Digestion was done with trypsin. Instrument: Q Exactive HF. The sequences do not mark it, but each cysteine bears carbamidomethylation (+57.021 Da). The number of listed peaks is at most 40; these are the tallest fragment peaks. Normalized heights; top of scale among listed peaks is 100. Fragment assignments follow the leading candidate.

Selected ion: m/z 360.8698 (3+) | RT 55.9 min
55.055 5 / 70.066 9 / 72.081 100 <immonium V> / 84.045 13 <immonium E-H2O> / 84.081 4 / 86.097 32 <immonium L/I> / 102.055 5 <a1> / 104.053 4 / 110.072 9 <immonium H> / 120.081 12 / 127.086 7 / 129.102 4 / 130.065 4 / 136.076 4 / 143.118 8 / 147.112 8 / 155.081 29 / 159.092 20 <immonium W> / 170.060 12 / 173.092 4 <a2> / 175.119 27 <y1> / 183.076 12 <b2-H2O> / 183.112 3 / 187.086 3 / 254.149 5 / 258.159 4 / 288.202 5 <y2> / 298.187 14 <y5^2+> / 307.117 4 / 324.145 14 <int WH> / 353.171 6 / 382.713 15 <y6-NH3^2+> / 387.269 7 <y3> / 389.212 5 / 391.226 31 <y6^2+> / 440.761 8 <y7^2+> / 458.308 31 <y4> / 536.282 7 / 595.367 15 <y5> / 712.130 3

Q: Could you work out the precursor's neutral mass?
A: 1079.588 Da, where the mass equals 3 times (m/z − 1.00728).

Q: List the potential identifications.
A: EAVWHAVIR (prob. 99%)

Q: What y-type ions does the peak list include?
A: y1, y2, y3, y4, y5, y6 and y7.

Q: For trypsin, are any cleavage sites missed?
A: None were missed.